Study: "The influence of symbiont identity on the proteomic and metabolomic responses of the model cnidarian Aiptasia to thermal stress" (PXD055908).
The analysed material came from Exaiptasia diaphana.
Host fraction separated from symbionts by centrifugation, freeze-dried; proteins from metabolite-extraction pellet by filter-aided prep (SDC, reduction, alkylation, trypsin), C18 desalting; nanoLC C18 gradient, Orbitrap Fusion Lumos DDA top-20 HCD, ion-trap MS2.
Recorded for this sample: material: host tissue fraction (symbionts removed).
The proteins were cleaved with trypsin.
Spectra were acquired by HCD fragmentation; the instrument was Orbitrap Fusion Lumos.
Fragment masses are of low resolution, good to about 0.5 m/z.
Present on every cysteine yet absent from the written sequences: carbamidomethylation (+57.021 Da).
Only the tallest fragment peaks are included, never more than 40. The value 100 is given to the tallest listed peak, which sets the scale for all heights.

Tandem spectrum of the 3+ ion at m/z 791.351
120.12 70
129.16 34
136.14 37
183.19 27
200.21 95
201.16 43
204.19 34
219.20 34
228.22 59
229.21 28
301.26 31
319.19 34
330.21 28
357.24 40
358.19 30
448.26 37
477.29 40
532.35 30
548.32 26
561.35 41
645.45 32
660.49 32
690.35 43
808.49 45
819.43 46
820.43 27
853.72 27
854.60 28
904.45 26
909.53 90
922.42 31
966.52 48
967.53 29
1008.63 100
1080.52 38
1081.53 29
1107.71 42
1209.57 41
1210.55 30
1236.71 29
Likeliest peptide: NLEADYDTLQENFEELEDGK
Confidence: near certain, 99%
Modified residues: none; Explained intensity: 60%; Cleavages seen: 12 of 19; Observed mass: 2371.031 Da
Peak identities: y17²⁺ = 1008.63, a2 = 200.21, immonium F = 120.12, b2 = 228.22, y8 = 966.52, y7 = 819.43, y6 = 690.35, y5 = 561.35, y10 = 1209.57, b3 = 357.24, y9 = 1080.52, immonium Y = 136.14, y4 = 448.26, y1-H2O = 129.16, y3 = 319.19, y2 = 204.19, b8 = 922.42, y10 iso1 = 1210.55, y8 iso1 = 967.53, y9 iso1 = 1081.53, y7 iso1 = 820.43, b8-H2O = 904.45